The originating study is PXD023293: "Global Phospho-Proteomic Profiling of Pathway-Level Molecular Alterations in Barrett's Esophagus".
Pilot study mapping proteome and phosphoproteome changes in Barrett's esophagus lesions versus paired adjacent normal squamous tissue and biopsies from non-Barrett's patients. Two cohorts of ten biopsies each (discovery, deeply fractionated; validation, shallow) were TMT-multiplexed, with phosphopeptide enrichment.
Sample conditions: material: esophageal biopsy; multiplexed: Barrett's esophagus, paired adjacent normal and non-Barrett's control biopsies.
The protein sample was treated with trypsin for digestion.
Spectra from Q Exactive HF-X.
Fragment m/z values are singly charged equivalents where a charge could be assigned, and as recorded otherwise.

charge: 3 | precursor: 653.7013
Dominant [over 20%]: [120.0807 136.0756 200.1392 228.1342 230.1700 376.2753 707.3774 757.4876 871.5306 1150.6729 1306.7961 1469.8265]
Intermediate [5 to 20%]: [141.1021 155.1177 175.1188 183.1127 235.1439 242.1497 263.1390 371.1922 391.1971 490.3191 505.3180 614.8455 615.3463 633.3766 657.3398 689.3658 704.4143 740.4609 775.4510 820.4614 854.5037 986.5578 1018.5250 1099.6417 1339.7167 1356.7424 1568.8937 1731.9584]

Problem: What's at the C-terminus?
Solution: Arginine (R).

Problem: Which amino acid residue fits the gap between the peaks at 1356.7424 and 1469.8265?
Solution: The difference is 113.0841, which corresponds to leucine or isoleucine (L/I), residue mass 113.0841.

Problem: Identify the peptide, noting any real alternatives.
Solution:
1. NIYVLQELDNPGAK[TMT6plex]R, 0.99

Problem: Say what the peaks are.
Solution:
immonium Y: 136.0756
y1: 175.1188
a2: 200.1392
b2: 228.1342
intact tag: 230.1700
internal YV-CO: 235.1439
internal LQ: 242.1497
internal YV: 263.1390
internal LQE: 371.1922
b3: 391.1971
y9²⁺: 614.8455
y5-NH3: 740.4609
y5: 757.4876
y6-NH3: 854.5037
y6: 871.5306
y7: 986.5578
y8: 1099.6417
y10-NH3: 1339.7167
y10: 1356.7424
y11: 1469.8265
y12: 1568.8937
y13: 1731.9584

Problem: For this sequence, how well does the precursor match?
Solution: The expected m/z is 653.7002, making the error +1.7 ppm.

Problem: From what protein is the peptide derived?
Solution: X-ray repair cross-complementing protein 6 (XRCC6, P12956), residues 101 to 115.

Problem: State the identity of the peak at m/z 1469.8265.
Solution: Ion y11 is the peak at m/z 1469.8265: the last 11 residues (LQELDNPGAKR), charge 1+.